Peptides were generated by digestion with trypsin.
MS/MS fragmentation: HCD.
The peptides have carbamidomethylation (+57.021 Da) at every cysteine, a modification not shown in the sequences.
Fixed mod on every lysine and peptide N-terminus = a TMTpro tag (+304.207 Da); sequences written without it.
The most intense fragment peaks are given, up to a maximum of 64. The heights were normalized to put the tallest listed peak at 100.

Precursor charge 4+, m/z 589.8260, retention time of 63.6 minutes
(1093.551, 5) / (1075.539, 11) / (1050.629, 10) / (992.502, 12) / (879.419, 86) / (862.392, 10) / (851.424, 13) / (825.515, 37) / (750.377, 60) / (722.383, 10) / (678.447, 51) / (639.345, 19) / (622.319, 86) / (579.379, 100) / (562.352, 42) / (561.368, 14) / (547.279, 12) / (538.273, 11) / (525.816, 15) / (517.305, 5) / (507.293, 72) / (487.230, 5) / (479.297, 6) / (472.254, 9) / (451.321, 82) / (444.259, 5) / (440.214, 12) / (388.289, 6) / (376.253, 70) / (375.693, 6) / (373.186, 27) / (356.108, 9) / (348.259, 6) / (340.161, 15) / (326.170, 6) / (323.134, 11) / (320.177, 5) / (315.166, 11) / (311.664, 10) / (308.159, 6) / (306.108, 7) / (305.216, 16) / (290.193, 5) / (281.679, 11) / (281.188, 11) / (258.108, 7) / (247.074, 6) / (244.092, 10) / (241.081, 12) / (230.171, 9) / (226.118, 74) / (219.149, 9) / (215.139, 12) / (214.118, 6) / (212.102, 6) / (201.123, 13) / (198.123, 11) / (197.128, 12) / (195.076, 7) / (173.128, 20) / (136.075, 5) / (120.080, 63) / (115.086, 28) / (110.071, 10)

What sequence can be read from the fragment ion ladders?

The 4+ precursor at m/z 589.8260 corresponds to a neutral mass of 2355.275 Da.

In the y series, reading runs from the C-terminus and begins at water plus a proton (19.018):
y1 451.321: +432.303 = K(+304.21)
y2 579.379: +128.058 = Q
y3 678.447: +99.068 = V
y4 825.515: +147.068 = F
y6 1050.629: +225.114 = a mass that would fit P + Q
Subtract the last y ion from the whole peptide (MH+): 1305.65 = a gap of unknown composition

b series, read from the N-terminus, beginning at a proton (1.007):
b1 376.253: +375.246 = A with the terminal +304.21
b2 507.293: +131.040 = M
b3 622.319: +115.026 = D
b4 750.377: +128.058 = Q
b5 879.419: +129.042 = E
b6 992.502: +113.083 = L/I
b7 1093.551: +101.049 = T

b 1093.551 plus y 1050.629 differs from the neutral mass plus two protons by 213.11 = a mass that would fit G + R, or N + V

Putting the steps together: AMDQELT<gap 213.11><gap 225.114>FVQK. This is not a full sequence. I and L are not distinguished.

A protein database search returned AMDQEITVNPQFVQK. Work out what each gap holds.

VN accounts for the 213.11 gap (calc. 213.111).
PQ accounts for the 225.114 gap (calc. 225.111).
Peptide mass: 2355.275 Da (calculated).

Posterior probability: 99%
Peak annotations: {"Imm-F": 120.080, "TV-CO internal": 173.128, "IT-H2O internal": 197.128, "PQ-CO internal": 198.123, "TV internal": 201.123, "NP internal": 212.102, "VN internal": 214.118, "IT internal": 215.139, "PQ internal": 226.118, "DQ internal": 244.092, "MD internal": 247.074, "QE internal": 258.108, "y2-NH3 2+": 281.679, "y2 2+": 290.193, "tag ion": 305.216, "TVN internal": 315.166, "NPQ internal": 340.161, "a1": 348.259, "PQF internal": 373.186, "b1": 376.253, "y1": 451.321, "PQFV internal": 472.254, "a2": 479.297, "NPQF internal": 487.230, "b2": 507.293, "y6-NH3 2+": 517.305, "y6 2+": 525.816, "y2-H2O": 561.368, "y2-NH3": 562.352, "y2": 579.379, "b3": 622.319, "y3": 678.447, "a4": 722.383, "b4": 750.377, "y4": 825.515, "a5": 851.424, "b5-NH3": 862.392, "b5": 879.419, "b6": 992.502, "y6": 1050.629, "b7-H2O": 1075.539, "b7": 1093.551}